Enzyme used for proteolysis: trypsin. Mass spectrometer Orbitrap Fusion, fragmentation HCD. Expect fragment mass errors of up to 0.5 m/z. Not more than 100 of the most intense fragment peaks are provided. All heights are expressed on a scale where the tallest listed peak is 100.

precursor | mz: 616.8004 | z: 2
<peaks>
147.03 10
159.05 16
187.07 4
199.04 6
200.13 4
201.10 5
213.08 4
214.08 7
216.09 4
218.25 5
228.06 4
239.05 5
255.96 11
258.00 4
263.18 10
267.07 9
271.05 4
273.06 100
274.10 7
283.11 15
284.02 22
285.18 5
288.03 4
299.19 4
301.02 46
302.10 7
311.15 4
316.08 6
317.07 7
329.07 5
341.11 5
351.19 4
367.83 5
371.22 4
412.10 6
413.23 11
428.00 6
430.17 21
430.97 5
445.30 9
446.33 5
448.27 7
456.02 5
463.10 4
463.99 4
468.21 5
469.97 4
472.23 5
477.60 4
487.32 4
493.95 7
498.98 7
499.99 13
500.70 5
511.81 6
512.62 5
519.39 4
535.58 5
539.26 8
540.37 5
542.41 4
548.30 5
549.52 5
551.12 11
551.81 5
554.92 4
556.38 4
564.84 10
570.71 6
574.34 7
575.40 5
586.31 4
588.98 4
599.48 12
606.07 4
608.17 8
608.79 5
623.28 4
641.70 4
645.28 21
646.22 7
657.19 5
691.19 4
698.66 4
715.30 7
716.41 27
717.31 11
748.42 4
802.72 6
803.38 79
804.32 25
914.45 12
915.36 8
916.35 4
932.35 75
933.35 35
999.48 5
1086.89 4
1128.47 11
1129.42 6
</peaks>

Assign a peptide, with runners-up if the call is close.
1. NWESAAEQVAK, probability 0.99

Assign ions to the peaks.
147.03 → y1
317.07 → y3
445.30 → y4
574.34 → y5
645.28 → y6
716.41 → y7
803.38 → y8
932.35 → y9
301.02 → b2
430.17 → b3
201.10 → y2-NH3
299.19 → y3-H2O
914.45 → y9-H2O
283.11 → b2-H2O
284.02 → b2-NH3
412.10 → b3-H2O
413.23 → b3-NH3
499.99 → b4-NH3
273.06 → a2
159.05 → W immonium
430.97 → b3 isotope
646.22 → y6 isotope
717.31 → y7 isotope
804.32 → y8 isotope
933.35 → y9 isotope

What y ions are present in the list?
y1, y3, y4, y5, y6, y7, y8 and y9.

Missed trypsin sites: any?
Missed cleavages: none.

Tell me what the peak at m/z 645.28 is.
Assignment for m/z 645.28: y6, i.e. the last 6 residues (AEQVAK), charge 1+.